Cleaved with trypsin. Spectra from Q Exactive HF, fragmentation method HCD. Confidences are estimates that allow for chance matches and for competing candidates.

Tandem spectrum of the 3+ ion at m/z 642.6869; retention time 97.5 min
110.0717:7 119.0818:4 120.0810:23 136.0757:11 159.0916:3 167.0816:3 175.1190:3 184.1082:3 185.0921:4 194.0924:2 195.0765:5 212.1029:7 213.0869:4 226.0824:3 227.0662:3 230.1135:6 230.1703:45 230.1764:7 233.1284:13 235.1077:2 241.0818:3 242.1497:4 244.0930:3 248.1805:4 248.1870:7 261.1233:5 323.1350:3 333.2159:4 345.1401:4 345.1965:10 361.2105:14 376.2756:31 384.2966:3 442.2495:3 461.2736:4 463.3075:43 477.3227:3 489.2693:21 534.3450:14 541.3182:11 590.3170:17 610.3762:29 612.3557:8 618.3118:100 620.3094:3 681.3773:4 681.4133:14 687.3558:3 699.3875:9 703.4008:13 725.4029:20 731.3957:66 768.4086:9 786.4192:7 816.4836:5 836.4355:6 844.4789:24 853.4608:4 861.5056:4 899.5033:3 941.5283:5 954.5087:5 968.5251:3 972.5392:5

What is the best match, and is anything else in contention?
1. [TMT6plex]-MQELLQTQDFSK[TMT6plex], probability 0.99

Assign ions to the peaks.
* 376.2756 = y1 +K[TMT6plex]
* 463.3075 = y2 +S
* 610.3762 = y3 +F
* 725.4029 = y4 +D
* 853.4608 = y5 +Q
* 954.5087 = y6 +T
* 361.2105 = b1 +[TMT6plex]-M
* 489.2693 = b2 +Q
* 618.3118 = b3 +E
* 731.3957 = b4 +L
* 844.4789 = b5 +L
* 972.5392 = b6 +Q
* 836.4355 = y5-NH3
* 333.2159 = a1
* 461.2736 = a2
* 590.3170 = a3
* 703.4008 = a4
* 816.4836 = a5
* 212.1029 = internal QT-H2O
* 230.1135 = internal QT
* 235.1077 = internal FS
* 242.1497 = internal LQ
* 244.0930 = internal QD
* 345.1401 = internal TQD
* 120.0810 = F immonium
* 230.1703 = whole tag

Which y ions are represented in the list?
y1, y2, y3, y4, y5 and y6.

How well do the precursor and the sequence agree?
Calculated m/z 642.6851 implies an error of +2.8 ppm.

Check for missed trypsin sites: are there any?
It has none.

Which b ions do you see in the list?
b1, b2, b3, b4, b5 and b6.